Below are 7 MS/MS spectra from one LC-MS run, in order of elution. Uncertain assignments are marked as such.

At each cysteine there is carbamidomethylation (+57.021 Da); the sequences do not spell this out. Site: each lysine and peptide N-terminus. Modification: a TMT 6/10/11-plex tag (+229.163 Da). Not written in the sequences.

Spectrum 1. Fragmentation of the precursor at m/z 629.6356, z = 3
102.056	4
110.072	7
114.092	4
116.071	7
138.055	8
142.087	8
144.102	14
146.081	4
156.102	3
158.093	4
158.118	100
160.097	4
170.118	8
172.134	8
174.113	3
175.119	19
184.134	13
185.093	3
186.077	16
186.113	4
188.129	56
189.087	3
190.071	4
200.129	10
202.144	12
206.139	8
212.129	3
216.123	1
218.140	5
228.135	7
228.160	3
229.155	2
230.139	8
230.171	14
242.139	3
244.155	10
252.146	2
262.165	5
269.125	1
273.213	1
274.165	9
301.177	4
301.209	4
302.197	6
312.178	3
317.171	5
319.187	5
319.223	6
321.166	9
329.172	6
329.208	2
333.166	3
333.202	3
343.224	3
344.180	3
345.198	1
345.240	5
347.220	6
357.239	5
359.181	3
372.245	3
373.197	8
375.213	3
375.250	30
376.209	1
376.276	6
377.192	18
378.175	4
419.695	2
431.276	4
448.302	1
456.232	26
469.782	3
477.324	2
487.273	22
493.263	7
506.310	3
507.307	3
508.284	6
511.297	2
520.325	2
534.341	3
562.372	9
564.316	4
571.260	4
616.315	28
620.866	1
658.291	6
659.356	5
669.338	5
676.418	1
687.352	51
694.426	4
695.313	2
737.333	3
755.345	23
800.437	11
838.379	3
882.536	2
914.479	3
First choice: AADEALNAM(ox)PSN(deam)GSHR
Assignment confidence: 99%
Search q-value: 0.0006
Neutral mass: 1885.885 Da
Ions assigned: 687.352 -> b(5) | 616.315 -> b(4) | 456.232 -> y(4) | 755.345 -> y(7) | 487.273 -> b(3) | 175.119 -> y(1) | 230.171 -> tag ion | 800.437 -> b(6) | 110.072 -> imm. H | 658.291 -> y(6) | 659.356 -> a(5) | 669.338 -> b(5)-H2O | 158.093 -> y(1)-NH3 | 301.209 -> b(1) | 102.056 -> imm. E | 571.260 -> y(5) | 378.175 -> y(7)++ | 838.379 -> y(8)-CH4SO | 737.333 -> y(7)-H2O | 914.479 -> b(7) | 312.178 -> y(2) | 372.245 -> b(2) | 273.213 -> a(1)

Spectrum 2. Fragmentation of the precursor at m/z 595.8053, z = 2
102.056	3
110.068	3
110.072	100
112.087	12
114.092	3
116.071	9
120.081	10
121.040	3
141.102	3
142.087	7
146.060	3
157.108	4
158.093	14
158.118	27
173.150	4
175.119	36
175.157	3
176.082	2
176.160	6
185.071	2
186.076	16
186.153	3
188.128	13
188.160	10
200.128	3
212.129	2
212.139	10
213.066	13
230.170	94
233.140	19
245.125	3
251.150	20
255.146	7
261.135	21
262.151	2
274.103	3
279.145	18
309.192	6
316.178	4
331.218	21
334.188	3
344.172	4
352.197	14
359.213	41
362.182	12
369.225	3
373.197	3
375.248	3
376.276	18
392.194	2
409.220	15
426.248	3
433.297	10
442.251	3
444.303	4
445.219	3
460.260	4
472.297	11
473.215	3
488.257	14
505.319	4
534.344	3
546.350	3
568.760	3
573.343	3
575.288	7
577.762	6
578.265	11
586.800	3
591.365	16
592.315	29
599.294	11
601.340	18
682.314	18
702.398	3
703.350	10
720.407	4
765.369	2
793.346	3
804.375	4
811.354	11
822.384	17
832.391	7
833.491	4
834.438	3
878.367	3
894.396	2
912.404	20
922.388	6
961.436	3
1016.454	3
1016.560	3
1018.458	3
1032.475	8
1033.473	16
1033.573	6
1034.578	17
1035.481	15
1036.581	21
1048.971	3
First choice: EESW(kyn)GPPR
Assignment confidence: 90%
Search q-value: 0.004
Neutral mass: 1189.596 Da
Ions assigned: 230.170 -> tag ion | 359.213 -> b(1) | 175.119 -> y(1) | 331.218 -> a(1) | 822.384 -> b(5) | 409.220 -> y(4)-NH3 | 488.257 -> b(2) | 158.093 -> y(1)-NH3 | 352.197 -> y(3)-NH3 | 112.087 -> imm. R-NH3 | 599.294 -> y(5)-NH3 | 703.350 -> y(6) | 575.288 -> b(3) | 832.391 -> y(7) | 255.146 -> y(2)-NH3 | 460.260 -> a(2) | 804.375 -> b(5)-H2O | 157.108 -> y(1)-H2O | 586.800 -> parent-H2O++ | 369.225 -> y(3) | 102.056 -> imm. E | 426.248 -> y(4) | 765.369 -> b(4)

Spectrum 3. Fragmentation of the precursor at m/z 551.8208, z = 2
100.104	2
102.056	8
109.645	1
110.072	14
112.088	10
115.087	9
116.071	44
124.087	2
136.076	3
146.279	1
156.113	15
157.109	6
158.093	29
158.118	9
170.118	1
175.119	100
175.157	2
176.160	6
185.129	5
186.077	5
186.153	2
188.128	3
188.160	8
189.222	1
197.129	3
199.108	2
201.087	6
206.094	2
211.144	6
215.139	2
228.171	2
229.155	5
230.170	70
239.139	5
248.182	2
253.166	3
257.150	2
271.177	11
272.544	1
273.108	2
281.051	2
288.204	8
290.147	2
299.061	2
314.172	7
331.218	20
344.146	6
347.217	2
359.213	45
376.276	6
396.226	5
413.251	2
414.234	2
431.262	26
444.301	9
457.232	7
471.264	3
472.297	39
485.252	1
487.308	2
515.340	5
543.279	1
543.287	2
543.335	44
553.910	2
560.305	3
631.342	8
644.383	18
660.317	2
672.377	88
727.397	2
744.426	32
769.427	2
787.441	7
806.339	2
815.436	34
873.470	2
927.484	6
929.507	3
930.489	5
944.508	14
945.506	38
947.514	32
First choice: ELAEE(me)LR
Assignment confidence: 90%
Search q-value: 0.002
Neutral mass: 1101.627 Da
Ions assigned: 175.119 -> y(1) | 672.377 -> b(4) | 230.170 -> tag ion | 359.213 -> b(1) | 543.335 -> b(3) | 472.297 -> b(2) | 815.436 -> b(5) | 744.426 -> y(6) | 158.093 -> y(1)-NH3 | 431.262 -> y(3) | 331.218 -> a(1) | 644.383 -> a(4) | 271.177 -> y(2)-NH3 | 112.088 -> imm. R-NH3 | 444.301 -> a(2) | 102.056 -> imm. E | 288.204 -> y(2) | 631.342 -> y(5) | 457.232 -> internal LAEE(me) | 314.172 -> internal LAE | 787.441 -> a(5) | 201.087 -> internal AE | 344.146 -> internal AEE(me) | 157.109 -> y(1)-H2O | 515.340 -> a(3) | 185.129 -> internal LA | 239.139 -> internal E(me)L-H2O | 229.155 -> internal E(me)L-CO | 560.305 -> y(4) | 257.150 -> internal E(me)L | 273.108 -> internal EE(me) | 727.397 -> y(6)-NH3 | 413.251 -> y(3)-H2O | 414.234 -> y(3)-NH3 | 543.279 -> y(4)-NH3

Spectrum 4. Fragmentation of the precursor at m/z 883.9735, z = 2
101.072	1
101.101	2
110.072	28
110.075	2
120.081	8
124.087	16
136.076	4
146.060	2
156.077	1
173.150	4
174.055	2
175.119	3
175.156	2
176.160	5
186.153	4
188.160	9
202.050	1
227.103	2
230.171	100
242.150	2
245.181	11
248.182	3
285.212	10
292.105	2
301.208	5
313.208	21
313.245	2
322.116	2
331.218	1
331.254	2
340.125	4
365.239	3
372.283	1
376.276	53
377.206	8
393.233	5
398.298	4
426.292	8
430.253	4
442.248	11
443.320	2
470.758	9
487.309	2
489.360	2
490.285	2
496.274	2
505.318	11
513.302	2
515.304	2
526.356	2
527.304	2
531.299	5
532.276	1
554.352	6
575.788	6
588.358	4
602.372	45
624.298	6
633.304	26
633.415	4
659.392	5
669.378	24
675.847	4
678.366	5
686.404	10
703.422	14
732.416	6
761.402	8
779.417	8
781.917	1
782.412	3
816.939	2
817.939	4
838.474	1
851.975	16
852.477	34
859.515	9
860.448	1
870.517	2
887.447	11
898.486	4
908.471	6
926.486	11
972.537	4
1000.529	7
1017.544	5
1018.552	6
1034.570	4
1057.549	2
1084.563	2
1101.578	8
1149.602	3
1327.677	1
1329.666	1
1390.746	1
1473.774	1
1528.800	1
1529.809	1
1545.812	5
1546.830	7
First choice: M(ox)LQDW(diox)ITPEK
Assignment confidence: 90%
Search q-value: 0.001
Neutral mass: 1765.932 Da
Ions assigned: 230.171 -> tag ion | 376.276 -> y(1) | 602.372 -> y(3) | 669.378 -> b(4)-CH4SO | 851.975 -> parent-CH4SO++ | 703.422 -> y(4) | 887.447 -> b(5)-CH4SO | 505.318 -> y(2) | 1101.578 -> b(7)-CH4SO | 426.292 -> b(2)-CH4SO | 377.206 -> b(1) | 1000.529 -> b(6)-CH4SO | 554.352 -> b(3)-CH4SO | 1018.552 -> y(6)-NH3 iso1 | 1017.544 -> y(6)-NH3 | 1034.570 -> y(6) | 1149.602 -> y(7) | 490.285 -> b(2) | 487.309 -> y(2)-H2O | 1327.677 -> b(9)-CH4SO | 101.072 -> imm. Q | 1390.746 -> y(9)

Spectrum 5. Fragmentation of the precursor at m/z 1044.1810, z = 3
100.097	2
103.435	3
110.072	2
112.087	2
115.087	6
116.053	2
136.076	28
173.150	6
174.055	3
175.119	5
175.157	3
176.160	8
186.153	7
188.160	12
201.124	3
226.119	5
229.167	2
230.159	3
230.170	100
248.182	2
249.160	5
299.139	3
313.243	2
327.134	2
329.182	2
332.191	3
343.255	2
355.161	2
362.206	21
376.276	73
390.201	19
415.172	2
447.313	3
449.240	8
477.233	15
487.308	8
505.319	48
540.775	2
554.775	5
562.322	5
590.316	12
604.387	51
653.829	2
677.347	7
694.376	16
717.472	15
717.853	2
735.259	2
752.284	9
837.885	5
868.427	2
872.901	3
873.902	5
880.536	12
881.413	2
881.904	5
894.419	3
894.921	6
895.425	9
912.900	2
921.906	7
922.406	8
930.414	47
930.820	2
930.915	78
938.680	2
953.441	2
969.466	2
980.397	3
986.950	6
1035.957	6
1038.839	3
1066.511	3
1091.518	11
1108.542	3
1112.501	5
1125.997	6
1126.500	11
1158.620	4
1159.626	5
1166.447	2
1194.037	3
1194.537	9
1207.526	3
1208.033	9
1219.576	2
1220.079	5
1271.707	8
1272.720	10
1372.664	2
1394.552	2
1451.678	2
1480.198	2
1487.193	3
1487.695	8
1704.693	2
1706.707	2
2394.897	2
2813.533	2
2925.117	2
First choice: CSLSWGRPQE(me)DGGADIDYYIVEK
Assignment confidence: 55%
Not ruled out: CSLSWGRPQED(me)GGADIDYYIVEK, probability 20%; CSLSWGRPQEDGGAD(me)IDYYIVEK, probability 5%; CSLSWGR(me)PQEDGGADIDYYIVEK, probability 5%
Positional isomers that this scan does not fully resolve.
Neutral mass: 3129.521 Da
Ions assigned (top candidate): 230.170 -> tag ion | 376.276 -> y(1) | 604.387 -> y(3) | 505.319 -> y(2) | 136.076 -> imm. Y | 362.206 -> a(1) | 390.201 -> b(1) | 717.472 -> y(4) | 477.233 -> b(2) | 590.316 -> b(3) | 880.536 -> y(5) | 1272.720 -> y(8) iso1 | 922.406 -> b(15)-NH3++ iso1 | 1271.707 -> y(8) | 449.240 -> a(2) | 487.308 -> y(2)-H2O | 677.347 -> b(4) | 921.906 -> b(15)-NH3++ | 226.119 -> internal PQ | 562.322 -> a(3) | 1159.626 -> y(7) iso1 | 1158.620 -> y(7) | 201.124 -> internal SL | 299.139 -> internal YY-CO | 327.134 -> internal YY | 112.087 -> imm. R-NH3

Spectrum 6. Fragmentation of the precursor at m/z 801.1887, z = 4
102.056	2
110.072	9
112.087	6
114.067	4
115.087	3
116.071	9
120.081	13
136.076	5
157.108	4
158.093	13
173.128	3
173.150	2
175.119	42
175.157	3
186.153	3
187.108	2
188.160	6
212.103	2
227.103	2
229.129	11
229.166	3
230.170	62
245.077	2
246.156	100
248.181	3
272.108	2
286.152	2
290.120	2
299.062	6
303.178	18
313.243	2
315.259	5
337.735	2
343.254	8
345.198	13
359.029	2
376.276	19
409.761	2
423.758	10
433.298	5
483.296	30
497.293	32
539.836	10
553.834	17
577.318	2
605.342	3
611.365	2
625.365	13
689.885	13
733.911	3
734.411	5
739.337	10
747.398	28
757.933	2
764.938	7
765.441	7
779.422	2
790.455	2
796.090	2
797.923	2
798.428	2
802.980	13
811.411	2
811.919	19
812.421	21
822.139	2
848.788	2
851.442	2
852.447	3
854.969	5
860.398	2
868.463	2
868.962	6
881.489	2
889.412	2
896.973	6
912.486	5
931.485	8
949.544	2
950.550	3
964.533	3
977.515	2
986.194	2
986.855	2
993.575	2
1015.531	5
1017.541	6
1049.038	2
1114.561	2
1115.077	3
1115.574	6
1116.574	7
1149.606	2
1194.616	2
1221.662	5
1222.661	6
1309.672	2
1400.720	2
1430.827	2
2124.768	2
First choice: DKSGFIE(me)EDELGSILKGFSSDAR
Assignment confidence: 80%
Not ruled out: DKSGFIEE(me)DELGSILKGFSSDAR, probability 10%
Positional isomers that this scan does not fully resolve.
Neutral mass: 3200.726 Da
Ions assigned (top candidate): 246.156 -> y(2) | 230.170 -> tag ion | 175.119 -> y(1) | 497.293 -> b(5)++ | 747.398 -> b(9)++ | 812.421 -> b(10)++ iso1 | 811.919 -> b(10)++ | 553.834 -> b(6)++ | 689.885 -> b(8)++ | 158.093 -> y(1)-NH3 | 345.198 -> b(1) | 625.365 -> b(7)++ | 120.081 -> imm. F | 229.129 -> y(2)-NH3 | 423.758 -> b(4)++ | 739.337 -> y(7) | 931.485 -> b(13)-H2O++ | 896.973 -> b(12)++ | 112.087 -> imm. R-NH3 | 854.969 -> y(14)++ | 912.486 -> y(15)++ | 157.108 -> y(1)-H2O | 733.911 -> y(12)++ | 605.342 -> y(9)++ | 790.455 -> y(13)++ | 868.463 -> b(11)++ | 993.575 -> b(5) | 986.194 -> b(21)+++ | 245.077 -> internal ED | 102.056 -> imm. E

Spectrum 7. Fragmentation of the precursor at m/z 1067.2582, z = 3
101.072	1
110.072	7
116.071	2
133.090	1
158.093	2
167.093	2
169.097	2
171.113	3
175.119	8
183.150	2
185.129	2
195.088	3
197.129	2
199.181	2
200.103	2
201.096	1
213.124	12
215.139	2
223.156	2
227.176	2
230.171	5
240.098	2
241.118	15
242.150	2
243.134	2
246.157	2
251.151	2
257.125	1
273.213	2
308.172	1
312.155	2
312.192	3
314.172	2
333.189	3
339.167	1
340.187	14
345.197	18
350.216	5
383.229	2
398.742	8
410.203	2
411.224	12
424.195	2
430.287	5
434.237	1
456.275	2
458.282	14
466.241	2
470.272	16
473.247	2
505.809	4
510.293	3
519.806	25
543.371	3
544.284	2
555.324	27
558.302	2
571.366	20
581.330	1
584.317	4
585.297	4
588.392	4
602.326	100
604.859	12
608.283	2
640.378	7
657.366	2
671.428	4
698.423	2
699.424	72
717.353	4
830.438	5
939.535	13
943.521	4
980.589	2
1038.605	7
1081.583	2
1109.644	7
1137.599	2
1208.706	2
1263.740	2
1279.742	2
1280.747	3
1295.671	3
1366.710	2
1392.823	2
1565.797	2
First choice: DLLQPE(me)VAVALLEAQAGTGHIIDPATSAR
Assignment confidence: 90%
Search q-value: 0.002
Neutral mass: 3198.753 Da
Ions assigned: 602.326 -> y(6) | 699.424 -> b(4) | 571.366 -> b(3) | 345.197 -> b(1) | 241.118 -> internal PE(me) | 458.282 -> b(2) | 340.187 -> internal PE(me)V | 939.535 -> b(6) | 213.124 -> internal PE(me)-CO | 411.224 -> internal PE(me)VA | 175.119 -> y(1) | 1109.644 -> b(8) | 1038.605 -> b(7) | 110.072 -> imm. H | 430.287 -> a(2) | 830.438 -> y(8) | 230.171 -> tag ion | 585.297 -> y(6)-NH3 | 584.317 -> y(6)-H2O | 943.521 -> y(9) | 717.353 -> y(7) | 671.428 -> a(4) | 543.371 -> a(3) | 171.113 -> internal VA | 195.088 -> internal GH | 510.293 -> internal PE(me)VAV | 1280.747 -> b(10) iso1 | 333.189 -> y(3) | 1295.671 -> y(13) | 1279.742 -> b(10) | 1208.706 -> b(9) | 242.150 -> internal LQ | 199.181 -> internal LL-CO | 200.103 -> internal AQ | 243.134 -> internal E(me)V | 251.151 -> internal HI | 169.097 -> internal PA | 246.157 -> y(2) | 1366.710 -> y(14) | 215.139 -> internal E(me)V-CO | 158.093 -> y(1)-NH3 | 1081.583 -> y(22)++ | 1137.599 -> y(11) | 314.172 -> internal E(me)VA | 1565.797 -> y(16) | 167.093 -> internal GH-CO | 1392.823 -> b(11) | 185.129 -> internal AL | 223.156 -> internal HI-CO | 227.176 -> internal LL | 434.237 -> y(4) | 308.172 -> internal GHI | 101.072 -> imm. Q | 257.125 -> internal QAG | 581.330 -> internal PE(me)VAVA

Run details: Material from Mus musculus was analysed. Recorded for this sample: strain: C57BL/6 background; material: tibialis anterior muscle; health: mixed: healthy and Duchenne muscular dystrophy models; time: 80 weeks of age; multiplexed genotypes: wild type, mdx, mdx52 (3 mice each); fraction: IEF fraction 43. Cleavage enzyme: trypsin. The fragmentation method was HCD, and the measurements were made on Q Exactive.